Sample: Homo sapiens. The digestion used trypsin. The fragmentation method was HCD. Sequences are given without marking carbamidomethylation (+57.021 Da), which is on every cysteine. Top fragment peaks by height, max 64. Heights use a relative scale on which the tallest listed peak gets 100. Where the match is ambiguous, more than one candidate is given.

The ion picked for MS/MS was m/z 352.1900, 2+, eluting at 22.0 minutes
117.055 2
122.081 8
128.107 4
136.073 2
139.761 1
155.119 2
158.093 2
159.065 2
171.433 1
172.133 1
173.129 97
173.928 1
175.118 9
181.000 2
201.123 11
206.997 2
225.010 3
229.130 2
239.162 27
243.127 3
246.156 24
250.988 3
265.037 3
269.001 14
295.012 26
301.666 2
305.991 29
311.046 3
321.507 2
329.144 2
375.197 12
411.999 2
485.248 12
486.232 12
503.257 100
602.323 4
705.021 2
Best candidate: TVQEAR
Confidence: 0.99
Mods: none
Formula: C28H50N10O11
Theoretical neutral mass: 702.3661 Da
Precursor mass error: -0.9 ppm
Protein: EKC/KEOPS complex subunit TP53RK (TP53RK, Q96S44)
Species: Homo sapiens
Precursor neutral mass: 702.365 Da
Residues whose order the peaks leave open: none
Peak annotations:
175.118 y1
246.156 y2
375.197 y3
503.257 y4
602.323 y5
301.666 y5++
201.123 b2
158.093 y1-NH3
229.130 y2-NH3
485.248 y4-H2O
486.232 y4-NH3
243.127 y4-H2O++
173.129 a2
329.144 internal-QEA